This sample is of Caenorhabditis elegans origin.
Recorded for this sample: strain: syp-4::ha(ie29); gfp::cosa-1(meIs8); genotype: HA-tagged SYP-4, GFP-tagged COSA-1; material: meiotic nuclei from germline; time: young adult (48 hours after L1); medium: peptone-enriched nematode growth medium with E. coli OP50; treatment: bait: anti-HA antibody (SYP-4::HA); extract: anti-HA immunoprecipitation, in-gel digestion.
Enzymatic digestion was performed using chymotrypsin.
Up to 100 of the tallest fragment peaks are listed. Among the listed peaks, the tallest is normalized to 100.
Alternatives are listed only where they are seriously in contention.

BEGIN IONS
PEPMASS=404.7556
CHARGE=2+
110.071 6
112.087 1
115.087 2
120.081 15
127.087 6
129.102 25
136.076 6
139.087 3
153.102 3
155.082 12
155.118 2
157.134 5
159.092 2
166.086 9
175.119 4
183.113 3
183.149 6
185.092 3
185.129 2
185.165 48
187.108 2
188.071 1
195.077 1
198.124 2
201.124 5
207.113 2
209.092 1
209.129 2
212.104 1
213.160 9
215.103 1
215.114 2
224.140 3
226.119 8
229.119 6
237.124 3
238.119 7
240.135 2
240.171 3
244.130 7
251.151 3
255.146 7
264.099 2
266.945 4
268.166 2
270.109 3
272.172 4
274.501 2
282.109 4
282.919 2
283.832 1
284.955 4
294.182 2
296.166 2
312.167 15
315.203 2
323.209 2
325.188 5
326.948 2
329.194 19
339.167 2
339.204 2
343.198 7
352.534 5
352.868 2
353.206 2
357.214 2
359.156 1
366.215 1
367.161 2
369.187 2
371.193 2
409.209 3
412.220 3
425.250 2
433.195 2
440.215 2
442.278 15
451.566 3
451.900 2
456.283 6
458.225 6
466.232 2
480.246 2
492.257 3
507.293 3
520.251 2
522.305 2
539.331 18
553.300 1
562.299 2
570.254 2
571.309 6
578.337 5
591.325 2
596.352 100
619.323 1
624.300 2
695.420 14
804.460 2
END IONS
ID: LVGPIGPR 99%
Molecular formula: C37H65N11O9
Backbone bonds with an ion: 7 of 7
From protein: Probable ADP-dependent glucokinase (C50D2.7, Q86S40)
Location: 170-177
Organism: Caenorhabditis elegans
Termini: one end was not made by the enzyme
Residues whose order the peaks leave open: none
Peak annotations:
ion	m/z
y1	175.119
y2	272.172
y3	329.194
y4	442.278
y5	539.331
y6	596.352
y7	695.420
b2	213.160
y2-NH3	255.146
y3-NH3	312.167
y4-NH3	425.250
y5-NH3	522.305
a2	185.165
int GP-CO	127.087
int GP	155.082
int GPI	268.166
int GPIG	325.188
Imm-R-NH3	112.087